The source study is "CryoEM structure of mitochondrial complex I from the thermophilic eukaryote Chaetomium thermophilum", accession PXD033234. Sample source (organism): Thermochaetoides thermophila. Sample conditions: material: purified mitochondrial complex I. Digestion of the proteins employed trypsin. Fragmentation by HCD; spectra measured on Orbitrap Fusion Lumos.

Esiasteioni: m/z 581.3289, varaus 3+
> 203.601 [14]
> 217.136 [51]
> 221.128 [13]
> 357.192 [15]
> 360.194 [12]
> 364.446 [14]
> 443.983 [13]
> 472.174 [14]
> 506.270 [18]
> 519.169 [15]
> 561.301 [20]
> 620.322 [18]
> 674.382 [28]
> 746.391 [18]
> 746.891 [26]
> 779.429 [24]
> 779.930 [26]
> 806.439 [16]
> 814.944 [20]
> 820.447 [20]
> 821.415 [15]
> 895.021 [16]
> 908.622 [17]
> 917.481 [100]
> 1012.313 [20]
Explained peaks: y4 506.270; y6 2+ +VN 360.194; y13 2+ 779.429; y14 2+ +A 814.944; y14-NH3 2+ 806.439; y13 2+ isotope 779.930
Top candidate: IAQNIRDLVVNPFSR, very likely, 90%
Chemical formula: C77H128N24O22
Precursor error: +0.8 ppm
Bond coverage: 4 of 14
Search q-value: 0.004
Taxon: Chaetomium thermophilum
Observed mass: 1740.965 Da
Order not shown by the fragments: Q3-V9, V10-N11, P12-R15